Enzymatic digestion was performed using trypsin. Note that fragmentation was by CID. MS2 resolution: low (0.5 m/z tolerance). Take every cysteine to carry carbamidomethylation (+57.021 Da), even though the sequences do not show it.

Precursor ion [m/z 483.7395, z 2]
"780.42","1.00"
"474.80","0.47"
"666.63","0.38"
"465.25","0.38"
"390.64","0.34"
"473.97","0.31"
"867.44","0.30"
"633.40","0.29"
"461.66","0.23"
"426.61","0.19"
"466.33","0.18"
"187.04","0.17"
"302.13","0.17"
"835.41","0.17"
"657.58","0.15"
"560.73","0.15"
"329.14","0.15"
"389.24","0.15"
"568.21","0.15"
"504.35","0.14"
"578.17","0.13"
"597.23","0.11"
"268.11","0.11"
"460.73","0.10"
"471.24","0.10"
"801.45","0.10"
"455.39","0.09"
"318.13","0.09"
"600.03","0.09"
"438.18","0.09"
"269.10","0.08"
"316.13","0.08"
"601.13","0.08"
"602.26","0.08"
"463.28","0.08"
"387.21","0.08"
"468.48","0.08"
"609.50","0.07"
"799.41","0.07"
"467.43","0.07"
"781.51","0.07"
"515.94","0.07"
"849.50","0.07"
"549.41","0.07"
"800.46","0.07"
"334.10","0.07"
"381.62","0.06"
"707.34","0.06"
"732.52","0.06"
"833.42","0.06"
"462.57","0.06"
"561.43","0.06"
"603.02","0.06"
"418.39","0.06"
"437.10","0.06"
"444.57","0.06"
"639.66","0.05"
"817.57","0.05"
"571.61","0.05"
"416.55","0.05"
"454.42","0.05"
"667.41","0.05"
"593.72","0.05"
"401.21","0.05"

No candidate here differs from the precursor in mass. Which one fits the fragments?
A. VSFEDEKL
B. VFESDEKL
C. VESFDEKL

A, i.e. VSFEDEKL.

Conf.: 99%
Explained peaks:
- y6, 780.42
- p-H2O^2, 474.80
- y6^2, 390.64
- y7, 867.44
- y5, 633.40
- b2, 187.04
- b7, 835.41
- y3, 389.24
- y4, 504.35
- b5, 578.17
- b3-H2O, 316.13
- b4, 463.28
- y6 13C, 781.51
- y7-H2O, 849.50
- b3, 334.10
- b6, 707.34